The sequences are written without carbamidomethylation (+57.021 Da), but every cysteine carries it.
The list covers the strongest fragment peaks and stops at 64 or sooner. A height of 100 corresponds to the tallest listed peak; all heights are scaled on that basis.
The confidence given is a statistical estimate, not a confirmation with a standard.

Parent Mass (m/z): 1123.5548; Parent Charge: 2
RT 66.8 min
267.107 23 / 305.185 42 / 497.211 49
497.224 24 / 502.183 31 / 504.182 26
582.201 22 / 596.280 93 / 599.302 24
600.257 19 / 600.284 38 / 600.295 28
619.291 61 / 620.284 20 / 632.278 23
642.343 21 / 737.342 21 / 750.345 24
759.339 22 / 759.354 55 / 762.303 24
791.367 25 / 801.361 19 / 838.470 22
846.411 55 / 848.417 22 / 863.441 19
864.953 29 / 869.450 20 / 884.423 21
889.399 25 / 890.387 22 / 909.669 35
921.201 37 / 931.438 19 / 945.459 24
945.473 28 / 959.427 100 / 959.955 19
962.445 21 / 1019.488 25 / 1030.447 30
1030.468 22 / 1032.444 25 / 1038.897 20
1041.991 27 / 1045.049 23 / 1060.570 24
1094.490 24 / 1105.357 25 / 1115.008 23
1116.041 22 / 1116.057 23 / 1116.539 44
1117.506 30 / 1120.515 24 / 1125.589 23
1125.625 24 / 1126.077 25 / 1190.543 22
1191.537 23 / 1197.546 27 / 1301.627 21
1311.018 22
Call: HEMVVYEAASAIVNLPGCSAK - 0.99
Elemental formula: C97H156N26O31S2
Calculated mass: 2245.0871 Da
Share of listed intensity explained: 34%
Protein's organism: Homo sapiens
Stretches of unproven order: H1-E2, M3-V4, E7-A8, A11-I12, N14-L15, P16-C18, S19-K21
Matched peaks: y3+ (305.19), y6+ (619.29), y8+ (846.41), y9+ (945.47), b2+ (267.11), b4+ (497.22), b5+ (596.28), b6+ (759.35), b8+ (959.43), b9+ (1030.47), b10+ (1117.51), b12+ (1301.63), b18-H2O++ (962.45), b20-NH3++ (1041.99), a8+ (931.44)

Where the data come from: Species: Homo sapiens. Tissue ground under liquid nitrogen, lysed, TCA precipitated, trypsin digested; phosphopeptides enriched by IMAC; nanoElute reversed-phase gradient, timsTOF Pro in PASEF mode. The sample: material: esophagogastric junction tissue. Protein digestion was performed with trypsin.